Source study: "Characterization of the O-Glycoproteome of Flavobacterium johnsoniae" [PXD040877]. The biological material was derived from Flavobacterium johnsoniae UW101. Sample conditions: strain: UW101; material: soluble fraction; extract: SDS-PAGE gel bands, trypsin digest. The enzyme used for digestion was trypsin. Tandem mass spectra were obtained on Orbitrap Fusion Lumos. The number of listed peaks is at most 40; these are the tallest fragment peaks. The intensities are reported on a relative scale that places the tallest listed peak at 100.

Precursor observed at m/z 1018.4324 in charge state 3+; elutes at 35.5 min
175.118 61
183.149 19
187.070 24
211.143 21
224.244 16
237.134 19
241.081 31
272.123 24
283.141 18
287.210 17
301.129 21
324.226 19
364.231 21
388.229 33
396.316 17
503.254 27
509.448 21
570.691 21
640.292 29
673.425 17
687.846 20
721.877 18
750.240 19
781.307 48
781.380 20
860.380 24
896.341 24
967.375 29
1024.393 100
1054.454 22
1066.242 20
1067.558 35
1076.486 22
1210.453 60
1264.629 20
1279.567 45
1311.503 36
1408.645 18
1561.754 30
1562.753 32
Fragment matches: y(1) at 175.118, y(3) at 388.229, y(4) at 503.254, y(6) at 781.307, y(7) at 896.341, y(8) at 967.375, y(9) at 1024.393, y(11) at 1210.453, y(12) at 1311.503, b(10) at 1264.629, y(5)-NH3 2+ at 301.129, GE internal at 187.070, LLH internal at 364.231
Proposed sequence: KFLLHYFGEEFDSETGEGADM[Dioxidation]DDNVR
ID confidence: uncertain, 40%